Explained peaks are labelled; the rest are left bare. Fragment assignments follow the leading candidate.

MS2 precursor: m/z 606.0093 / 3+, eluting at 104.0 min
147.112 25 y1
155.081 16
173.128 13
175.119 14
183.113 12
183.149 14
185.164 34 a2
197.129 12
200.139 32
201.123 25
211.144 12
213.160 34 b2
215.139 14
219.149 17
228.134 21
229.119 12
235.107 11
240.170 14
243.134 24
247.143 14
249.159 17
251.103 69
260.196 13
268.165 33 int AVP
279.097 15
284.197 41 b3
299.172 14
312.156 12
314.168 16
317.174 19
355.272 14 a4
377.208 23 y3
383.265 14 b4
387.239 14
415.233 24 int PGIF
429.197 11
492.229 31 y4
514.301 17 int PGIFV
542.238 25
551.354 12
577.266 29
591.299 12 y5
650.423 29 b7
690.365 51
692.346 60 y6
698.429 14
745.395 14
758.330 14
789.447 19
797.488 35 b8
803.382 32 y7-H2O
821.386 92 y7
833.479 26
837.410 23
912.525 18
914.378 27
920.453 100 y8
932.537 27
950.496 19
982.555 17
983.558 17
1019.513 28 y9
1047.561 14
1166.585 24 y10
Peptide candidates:
1) IVAVPGIFVVETVDTEK | 99%
Elemental formula: C84H138N18O26
Theoretical neutral mass: 1815.0030 Da
Bond coverage: 12 of 16
Order not shown by the fragments: I1-V2, P5-I7, T15-E16

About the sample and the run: The sample: organism: Cuerna striata; material: spermatostyles (pooled from several males); extract: SDS-PAGE gel slice, in-gel tryptic digest; fraction: gel slice 4. Enzymatic digestion was performed using trypsin. MS/MS acquired on Orbitrap Fusion Lumos.